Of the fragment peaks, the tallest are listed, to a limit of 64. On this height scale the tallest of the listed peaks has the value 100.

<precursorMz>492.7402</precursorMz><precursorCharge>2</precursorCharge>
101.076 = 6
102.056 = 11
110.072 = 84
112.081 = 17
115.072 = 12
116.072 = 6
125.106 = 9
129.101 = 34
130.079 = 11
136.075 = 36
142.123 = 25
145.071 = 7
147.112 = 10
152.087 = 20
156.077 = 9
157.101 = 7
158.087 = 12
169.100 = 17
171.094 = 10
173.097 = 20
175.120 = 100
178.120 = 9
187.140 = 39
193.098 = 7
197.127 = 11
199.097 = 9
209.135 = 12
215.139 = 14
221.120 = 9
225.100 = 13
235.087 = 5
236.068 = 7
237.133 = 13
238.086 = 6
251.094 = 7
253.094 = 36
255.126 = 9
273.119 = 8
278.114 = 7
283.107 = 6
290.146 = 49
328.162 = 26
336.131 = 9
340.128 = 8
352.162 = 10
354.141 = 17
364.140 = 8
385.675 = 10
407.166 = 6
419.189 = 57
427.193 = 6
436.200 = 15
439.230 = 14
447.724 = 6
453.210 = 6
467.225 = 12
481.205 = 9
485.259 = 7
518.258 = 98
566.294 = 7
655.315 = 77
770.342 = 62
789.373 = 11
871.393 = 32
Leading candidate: LTDHVEDR, 99%
Modified residues: none
Elemental formula: C40H65N13O16
Calculated mass: 983.4672 Da
Matched intensity: 64%
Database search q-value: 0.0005
Matched peaks:
m/z 175.120: y1
m/z 290.146: y2
m/z 419.189: y3
m/z 518.258: y4
m/z 655.315: y5
m/z 328.162: y5++
m/z 770.342: y6
m/z 385.675: y6++
m/z 871.393: y7
m/z 436.200: y7++
m/z 215.139: b2
m/z 467.225: b4
m/z 566.294: b5
m/z 273.119: y2-NH3
m/z 427.193: y7-H2O++
m/z 197.127: b2-H2O
m/z 439.230: a4
m/z 225.100: internal-DH-CO
m/z 237.133: internal-HV
m/z 253.094: internal-DH
m/z 336.131: internal-TDH-H2O
m/z 352.162: internal-DHV
m/z 354.141: internal-TDH
m/z 453.210: internal-TDHV
m/z 481.205: internal-DHVE
m/z 102.056: immonium E
m/z 110.072: immonium H

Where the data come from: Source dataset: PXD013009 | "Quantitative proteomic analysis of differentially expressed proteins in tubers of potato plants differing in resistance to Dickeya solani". organism=Solanum tuberosum. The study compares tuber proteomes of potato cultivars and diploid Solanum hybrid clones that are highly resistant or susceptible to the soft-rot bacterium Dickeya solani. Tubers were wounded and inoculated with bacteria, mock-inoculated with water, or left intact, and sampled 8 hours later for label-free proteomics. The sample: material: tuber tissue. The protease used was trypsin. The spectra were recorded on Q Exactive.